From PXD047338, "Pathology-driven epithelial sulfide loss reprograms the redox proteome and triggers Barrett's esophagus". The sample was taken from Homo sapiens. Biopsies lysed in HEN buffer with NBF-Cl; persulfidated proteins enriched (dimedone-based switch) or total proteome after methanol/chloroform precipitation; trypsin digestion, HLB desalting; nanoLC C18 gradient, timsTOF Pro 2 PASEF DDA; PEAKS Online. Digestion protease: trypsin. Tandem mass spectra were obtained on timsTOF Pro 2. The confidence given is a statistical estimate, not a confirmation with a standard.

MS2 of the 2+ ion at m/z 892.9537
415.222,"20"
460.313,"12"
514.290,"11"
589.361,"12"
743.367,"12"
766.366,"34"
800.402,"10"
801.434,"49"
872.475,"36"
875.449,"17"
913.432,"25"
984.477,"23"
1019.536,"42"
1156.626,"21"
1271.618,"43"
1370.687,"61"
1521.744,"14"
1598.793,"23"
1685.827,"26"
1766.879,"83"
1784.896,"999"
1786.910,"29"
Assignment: VSLDVN[+0.9840]HFAPDELTVK, probability 0.98
Calculated monoisotopic mass: 1783.8992 Da
Explained intensity: 90%
Bond coverage: 10 of 15
Taxon: Homo sapiens
Observed mass: 1783.893 Da
Peak annotations: {"415.222": "b4", "460.313": "y4", "514.290": "b5", "589.361": "y5", "743.367": "y13++", "766.366": "b7", "801.434": "y7", "872.475": "y8", "913.432": "b8", "984.477": "b9", "1019.536": "y9", "1271.618": "y11", "1370.687": "y12", "1521.744": "b14-H2O", "1598.793": "y14", "1685.827": "y15", "1784.896": "precursor"}